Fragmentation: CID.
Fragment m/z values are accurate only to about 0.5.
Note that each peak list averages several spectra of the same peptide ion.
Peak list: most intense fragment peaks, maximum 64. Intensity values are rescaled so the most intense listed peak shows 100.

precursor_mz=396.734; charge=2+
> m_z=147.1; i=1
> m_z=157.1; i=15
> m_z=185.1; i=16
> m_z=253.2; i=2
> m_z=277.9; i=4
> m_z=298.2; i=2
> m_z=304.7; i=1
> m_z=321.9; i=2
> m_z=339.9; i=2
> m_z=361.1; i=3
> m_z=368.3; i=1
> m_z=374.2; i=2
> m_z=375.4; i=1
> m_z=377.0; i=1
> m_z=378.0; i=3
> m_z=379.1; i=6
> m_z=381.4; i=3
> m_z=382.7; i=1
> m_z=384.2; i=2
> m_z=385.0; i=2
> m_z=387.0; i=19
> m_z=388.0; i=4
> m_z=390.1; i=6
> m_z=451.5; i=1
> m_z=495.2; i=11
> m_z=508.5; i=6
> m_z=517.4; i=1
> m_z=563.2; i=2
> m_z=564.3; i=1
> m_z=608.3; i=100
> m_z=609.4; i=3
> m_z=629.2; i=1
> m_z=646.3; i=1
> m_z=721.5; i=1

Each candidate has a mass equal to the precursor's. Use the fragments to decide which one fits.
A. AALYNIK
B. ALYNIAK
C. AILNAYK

Answer: C
b and y ion matches: 5 for A, 7 for B and 10 for C.

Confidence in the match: 98%
Assigned peaks: y5 at 608.3, b2 at 185.1, a2 at 157.1, y4 at 495.2, y5+i at 609.4, y6^2 at 361.1, a4 at 384.2, b3 at 298.2, y1 at 147.1, b6 at 646.3